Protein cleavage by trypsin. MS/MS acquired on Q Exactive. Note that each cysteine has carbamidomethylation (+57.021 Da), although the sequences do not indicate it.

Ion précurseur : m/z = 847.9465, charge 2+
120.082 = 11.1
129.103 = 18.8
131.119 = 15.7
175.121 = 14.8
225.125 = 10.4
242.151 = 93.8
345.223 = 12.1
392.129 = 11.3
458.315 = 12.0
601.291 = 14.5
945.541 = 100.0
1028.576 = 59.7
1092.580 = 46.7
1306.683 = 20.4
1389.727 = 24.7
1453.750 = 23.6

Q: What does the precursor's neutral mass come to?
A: 1693.878 Da, found by subtracting 1.00728 from the m/z and multiplying the difference by 2.

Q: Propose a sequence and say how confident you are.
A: LQFDVM[+15.9949]GTETVLVAR (prob. 99%)

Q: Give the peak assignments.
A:
120.082,Imm-F
175.121,y1
225.125,b2-NH3
242.151,b2
345.223,y3
458.315,y4
945.541,y9
1028.576,y10-CH4SO
1092.580,y10
1306.683,y12
1453.750,y13